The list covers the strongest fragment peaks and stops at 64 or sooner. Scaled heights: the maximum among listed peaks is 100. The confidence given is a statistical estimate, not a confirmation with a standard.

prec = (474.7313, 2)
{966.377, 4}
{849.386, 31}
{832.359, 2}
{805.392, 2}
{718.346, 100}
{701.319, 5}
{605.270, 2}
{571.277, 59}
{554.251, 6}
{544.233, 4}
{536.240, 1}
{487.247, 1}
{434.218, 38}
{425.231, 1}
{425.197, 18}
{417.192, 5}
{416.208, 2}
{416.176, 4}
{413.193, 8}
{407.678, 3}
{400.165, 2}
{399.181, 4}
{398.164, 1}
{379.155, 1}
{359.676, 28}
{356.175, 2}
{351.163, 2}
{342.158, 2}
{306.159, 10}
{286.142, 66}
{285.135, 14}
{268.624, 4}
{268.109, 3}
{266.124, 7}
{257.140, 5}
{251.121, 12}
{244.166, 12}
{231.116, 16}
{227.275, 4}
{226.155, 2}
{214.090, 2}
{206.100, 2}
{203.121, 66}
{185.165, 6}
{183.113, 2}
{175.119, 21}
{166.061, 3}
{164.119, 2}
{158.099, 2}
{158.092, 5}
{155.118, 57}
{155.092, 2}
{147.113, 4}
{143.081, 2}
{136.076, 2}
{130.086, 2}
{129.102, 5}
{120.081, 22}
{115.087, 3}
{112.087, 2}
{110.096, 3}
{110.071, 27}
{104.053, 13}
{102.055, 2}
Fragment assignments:
ion	m/z
y1	175.119
y2	306.159
y3	434.218
y4	571.277
y4(2+)	286.142
y5	718.346
y5(2+)	359.676
y6	849.386
y6(2+)	425.197
b2	231.116
y1-17	158.092
y3-18	416.208
y3-17	417.192
y4-17	554.251
y5-17	701.319
y5-17(2+)	351.163
y6-17	832.359
a2	203.121
int FH-28	257.140
int HQ	266.124
int FH	285.135
int FHQ	413.193
int MFH	416.176
int MFHQ	544.233
immonium M	104.053
immonium H	110.071
immonium R-17	112.087
immonium F	120.081
Suggested sequence: VMFHQMR (high, 99%)
Modified residues: none | Cleavages seen: 6 of 6

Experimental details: Proteolytic enzyme: trypsin. How were the ions fragmented? By HCD.